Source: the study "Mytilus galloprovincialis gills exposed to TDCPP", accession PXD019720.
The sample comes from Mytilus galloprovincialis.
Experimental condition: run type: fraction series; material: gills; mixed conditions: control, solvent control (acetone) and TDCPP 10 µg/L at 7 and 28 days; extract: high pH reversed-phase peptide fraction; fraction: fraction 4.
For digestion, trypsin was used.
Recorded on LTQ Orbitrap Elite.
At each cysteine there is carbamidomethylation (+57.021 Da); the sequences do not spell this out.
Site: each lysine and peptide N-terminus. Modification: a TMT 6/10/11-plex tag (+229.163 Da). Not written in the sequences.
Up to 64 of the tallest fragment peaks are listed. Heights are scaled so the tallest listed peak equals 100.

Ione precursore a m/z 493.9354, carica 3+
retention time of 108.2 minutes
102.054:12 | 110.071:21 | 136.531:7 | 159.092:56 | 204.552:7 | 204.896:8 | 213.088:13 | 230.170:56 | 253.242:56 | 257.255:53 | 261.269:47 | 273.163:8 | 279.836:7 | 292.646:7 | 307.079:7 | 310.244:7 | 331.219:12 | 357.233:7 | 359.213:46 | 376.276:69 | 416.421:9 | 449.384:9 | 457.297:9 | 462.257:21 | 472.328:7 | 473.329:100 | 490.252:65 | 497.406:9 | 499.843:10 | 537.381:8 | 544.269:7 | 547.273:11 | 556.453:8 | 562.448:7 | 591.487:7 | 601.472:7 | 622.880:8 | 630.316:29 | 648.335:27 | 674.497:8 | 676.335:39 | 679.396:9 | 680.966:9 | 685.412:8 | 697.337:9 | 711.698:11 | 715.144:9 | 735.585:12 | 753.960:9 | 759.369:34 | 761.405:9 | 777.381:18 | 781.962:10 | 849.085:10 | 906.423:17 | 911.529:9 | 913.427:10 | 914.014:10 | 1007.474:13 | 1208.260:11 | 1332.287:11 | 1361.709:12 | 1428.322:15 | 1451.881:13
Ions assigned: 376.28 y1 | 473.33 y2 | 359.21 b1 | 490.25 b2 | 676.34 b3 | 777.38 b4 | 906.42 b5 | 1007.47 b6 | 685.41 y4-H2O | 759.37 b4-H2O | 331.22 a1 | 462.26 a2 | 648.34 a3 | 102.05 imm(E) | 159.09 imm(W) | 230.17 tag ion
Leading candidate: EMWTETPK (prob. 99%)
Mods: only the fixed ones
Molecular formula: C61[13C]8H108N12[15N]2O19S
Calculated mass: 1478.7845 Da
Error: -0.1 ppm
Explained intensity: 50%
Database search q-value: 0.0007
Residues the ladder does not order: none